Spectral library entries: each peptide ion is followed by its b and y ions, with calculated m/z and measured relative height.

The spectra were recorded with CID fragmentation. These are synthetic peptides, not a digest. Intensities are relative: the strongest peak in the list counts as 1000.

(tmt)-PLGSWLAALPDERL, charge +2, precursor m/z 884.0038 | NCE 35
(288.203, 105) (y2)
(417.246, 1000) (y3)
(440.307, 158) (b2)
(497.328, 118) (b3)
(499.287, 39) (y9++)
(532.273, 26) (y4)
(584.361, 197) (b4)
(629.325, 329) (y5)
(742.409, 316) (y6)
(770.440, 421) (b5)
(813.446, 171) (y7)
(818.456, 421) (b13++)
(884.484, 13) (y8)
(954.561, 408) (b7)
(997.568, 184) (y9)
(1025.598, 697) (b8)
(1138.682, 855) (b9)
(1183.647, 118) (y10)
(1270.679, 105) (y11)
(1327.700, 197) (y12)
(1350.762, 763) (b11)
(1440.785, 39) (y13)
(1479.804, 53) (b12)

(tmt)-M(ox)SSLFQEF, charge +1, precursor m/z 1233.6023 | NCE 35
(377.206, 30) (b1)
(464.238, 30) (b2)
(551.270, 80) (b3)
(570.256, 10) (y4)
(664.354, 180) (b4)
(811.422, 350) (b5)
(857.404, 30) (y7)
(939.481, 430) (b6)
(1068.523, 1000) (b7)

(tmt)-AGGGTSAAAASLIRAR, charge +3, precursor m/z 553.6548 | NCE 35
(175.119, 109) (y1)
(246.156, 109) (y2)
(258.174, 16) (y4++)
(301.207, 94) (b1)
(314.716, 47) (y5++)
(358.229, 281) (b2)
(393.751, 109) (y7++)
(402.257, 250) (y3)
(415.250, 62) (b3)
(429.269, 141) (y8++)
(464.788, 125) (y9++)
(472.272, 188) (b4)
(500.307, 94) (y10++)
(515.341, 188) (y4)
(543.823, 250) (y11++)
(573.319, 109) (b5)
(594.346, 31) (y12++)
(622.857, 62) (y13++)
(628.425, 125) (y5)
(651.368, 109) (y14++)
(660.351, 156) (b6)
(679.879, 578) (y15++)
(707.404, 609) (b14++)
(715.457, 625) (y6)
(731.389, 406) (b7)
(742.923, 1000) (b15++)
(786.494, 156) (y7)
(802.426, 266) (b8)
(857.532, 62) (y8)
(873.463, 109) (b9)
(928.569, 16) (y9)
(944.500, 31) (b10)
(1031.532, 16) (b11)
(1257.700, 16) (b13)

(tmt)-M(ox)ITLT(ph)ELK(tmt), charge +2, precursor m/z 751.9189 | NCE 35
(376.276, 540) (y1)
(377.206, 310) (b1)
(400.212, 30) (y4++)
(456.754, 150) (y5++)
(489.360, 370) (y2)
(490.290, 300) (b2)
(507.278, 20) (y6++)
(563.820, 80) (y7++)
(591.337, 110) (b3)
(618.402, 1000) (y3)
(704.421, 720) (b4)
(799.416, 80) (y4)
(885.435, 40) (b5)
(912.500, 50) (y5)
(1013.548, 170) (y6)
(1014.478, 110) (b6)
(1126.632, 110) (y7)
(1127.562, 270) (b7)

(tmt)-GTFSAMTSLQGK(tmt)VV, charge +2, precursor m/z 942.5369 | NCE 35
(535.308, 83) (b3)
(622.340, 333) (b4)
(631.434, 167) (y4)
(693.377, 167) (b5)
(759.493, 83) (y5)
(824.417, 250) (b6)
(834.463, 1000) (b12++)
(872.577, 83) (y6)
(883.997, 833) (b13++)
(925.465, 167) (b7)
(959.609, 83) (y7)
(1012.497, 83) (b8)
(1060.656, 167) (y8)
(1191.697, 167) (y9)
(1253.640, 167) (b10)
(1262.734, 83) (y10)
(1349.766, 83) (y11)

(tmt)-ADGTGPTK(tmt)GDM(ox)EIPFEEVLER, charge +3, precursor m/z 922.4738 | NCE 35
(416.234, 500) (b2)
(593.845, 100) (b8++)
(631.325, 100) (b5)
(645.357, 100) (y5)
(679.869, 1000) (b10++)
(817.908, 200) (b12++)
(874.451, 500) (b13++)
(1018.520, 500) (y8)
(1019.522, 200) (y15++)
(1131.604, 200) (y9)
(1175.594, 800) (y19++)
(1296.151, 200) (b20++)
(1407.682, 300) (y11)

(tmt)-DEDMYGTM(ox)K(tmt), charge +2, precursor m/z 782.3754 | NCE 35
(345.197, 160) (b1)
(376.276, 130) (y1)
(474.240, 140) (b2)
(488.246, 10) (y6++)
(523.311, 20) (y2)
(589.267, 1000) (b3)
(610.280, 20) (y8++)
(624.359, 40) (y3)
(681.380, 110) (y4)
(720.307, 150) (b4)
(844.444, 60) (y5)
(883.370, 130) (b5)
(940.392, 40) (b6)
(975.484, 510) (y6)
(1041.440, 30) (b7)
(1090.511, 90) (y7)
(1188.475, 50) (b8)
(1219.554, 90) (y8)

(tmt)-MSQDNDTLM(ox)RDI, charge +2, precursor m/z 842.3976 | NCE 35
(361.211, 90) (b1)
(403.230, 20) (y3)
(448.243, 30) (b2)
(576.301, 40) (b3)
(663.349, 60) (y5)
(691.328, 900) (b4)
(719.337, 30) (b10++)
(764.397, 680) (y6)
(776.850, 770) (b11++)
(805.371, 50) (b5)
(879.424, 20) (y7)
(920.398, 1000) (b6)
(993.467, 630) (y8)
(1021.446, 60) (b7)
(1108.494, 20) (y9)
(1134.530, 90) (b8)
(1281.565, 30) (b9)
(1323.584, 80) (y11)

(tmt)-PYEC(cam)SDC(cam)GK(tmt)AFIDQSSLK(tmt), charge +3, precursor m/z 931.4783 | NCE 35
(376.276, 100) (y1)
(489.360, 100) (y2)
(490.286, 50) (b2)
(576.392, 60) (y3)
(619.329, 100) (b3)
(663.424, 90) (y4)
(778.368, 240) (b9++)
(779.360, 70) (b4)
(791.482, 340) (y5)
(797.982, 30) (y10++)
(813.886, 230) (b10++)
(826.493, 40) (y11++)
(866.392, 40) (b5)
(887.421, 280) (b11++)
(906.509, 570) (y6)
(943.963, 60) (b12++)
(964.022, 20) (y13++)
(981.419, 340) (b6)
(1001.476, 1000) (b13++)
(1007.538, 40) (y14++)
(1019.593, 90) (y7)
(1065.505, 120) (b14++)
(1087.553, 120) (y15++)
(1109.021, 30) (b15++)
(1141.449, 20) (b7)
(1152.074, 30) (y16++)
(1152.537, 70) (b16++)
(1166.662, 90) (y8)
(1198.471, 10) (b8)
(1209.079, 50) (b17++)
(1233.606, 70) (y17++)
(1237.699, 90) (y9)
(1773.834, 20) (b11)

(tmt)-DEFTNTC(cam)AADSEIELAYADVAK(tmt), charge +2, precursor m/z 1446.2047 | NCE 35
(447.313, 130) (y2)
(474.240, 110) (b2)
(546.381, 570) (y3)
(621.308, 150) (b3)
(661.408, 230) (y4)
(722.356, 150) (b4)
(725.903, 20) (y11++)
(732.445, 210) (y5)
(769.419, 20) (y12++)
(836.399, 220) (b5)
(895.509, 450) (y6)
(897.970, 10) (y15++)
(937.446, 120) (b6)
(966.546, 450) (y7)
(1079.630, 340) (y8)
(1097.477, 250) (b7)
(1168.514, 210) (b8)
(1208.672, 300) (y9)
(1209.589, 60) (y20++)
(1239.551, 230) (b9)
(1321.756, 300) (y10)
(1354.578, 1000) (b10)
(1537.831, 860) (y12)
(1570.653, 280) (b12)
(1652.858, 180) (y13)
(1683.737, 290) (b13)
(1723.895, 250) (y14)
(1794.932, 200) (y15)
(1812.780, 190) (b14)
(1925.864, 210) (b15)
(1954.963, 150) (y16)
(1996.901, 250) (b16)

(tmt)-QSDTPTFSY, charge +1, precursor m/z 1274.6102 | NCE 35
(358.229, 20) (b1)
(445.261, 70) (b2)
(560.288, 1000) (b3)
(614.282, 40) (y5)
(661.335, 570) (b4)
(715.330, 20) (y6)
(758.388, 20) (b5)
(859.436, 220) (b6)
(1006.504, 510) (b7)
(1093.536, 450) (b8)

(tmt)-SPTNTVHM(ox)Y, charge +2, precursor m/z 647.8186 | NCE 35
(283.126, 20) (y4++)
(317.202, 30) (b1)
(329.117, 100) (y2)
(390.671, 20) (y6++)
(414.255, 10) (b2)
(441.195, 20) (y7++)
(466.175, 560) (y3)
(483.764, 530) (b7++)
(489.721, 10) (y8++)
(515.303, 40) (b3)
(557.282, 920) (b8++)
(565.244, 40) (y4)
(629.346, 1000) (b4)
(666.292, 10) (y5)
(730.393, 90) (b5)
(780.334, 10) (y6)
(829.462, 600) (b6)
(966.521, 200) (b7)
(978.435, 30) (y8)